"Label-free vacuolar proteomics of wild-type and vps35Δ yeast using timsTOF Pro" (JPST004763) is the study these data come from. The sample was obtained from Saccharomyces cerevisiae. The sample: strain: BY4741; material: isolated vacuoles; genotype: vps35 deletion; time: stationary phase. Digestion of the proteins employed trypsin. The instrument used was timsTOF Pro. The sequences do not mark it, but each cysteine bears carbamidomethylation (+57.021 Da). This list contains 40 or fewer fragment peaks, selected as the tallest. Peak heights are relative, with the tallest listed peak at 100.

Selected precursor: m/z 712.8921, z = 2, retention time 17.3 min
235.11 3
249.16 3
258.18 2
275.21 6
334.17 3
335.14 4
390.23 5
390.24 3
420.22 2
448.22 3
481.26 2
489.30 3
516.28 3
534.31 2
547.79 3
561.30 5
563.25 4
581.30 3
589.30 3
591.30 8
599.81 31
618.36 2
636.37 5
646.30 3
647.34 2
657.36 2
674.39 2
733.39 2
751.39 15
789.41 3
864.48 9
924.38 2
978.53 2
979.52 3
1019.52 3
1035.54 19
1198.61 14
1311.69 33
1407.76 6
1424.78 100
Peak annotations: 275.21 (y2 +KK), 390.23 (y3 +D), 489.30 (y4 +V), 636.37 (y5 +F), 751.39 (y6 +D), 864.48 (y7 +I), 978.53 (y8 +N), 1198.61 (y10 +YG), 599.81 (y10²⁺), 1311.69 (y11 +L), 390.24 (b3 +LLY), 561.30 (b5 +GN), 674.39 (b6 +I), 789.41 (b7 +D), 1035.54 (b9 +FV), 258.18 (y2-NH3), 618.36 (y5-H2O), 733.39 (y6-H2O), 481.26 (y8-NH3²⁺), 591.30 (y10-NH3²⁺), 647.34 (y11-H2O²⁺), 657.36 (b6-NH3), 1424.78 (precursor), 334.17 (int. LYG), 335.14 (int. YGN), 448.22 (int. LYGN)
Peptide call: LLYGNIDFVDKK
Estimated probability: 99%
Other candidates: none close
Modified residues: none; Formula: C67H105N15O19; Theoretical neutral mass: 1423.7711 Da; Precursor error: -1.0 ppm; Backbone bonds with an ion: 10 of 11; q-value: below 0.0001; Organism: Saccharomyces cerevisiae; Measured neutral mass: 1423.770 Da; Order taken from the database: none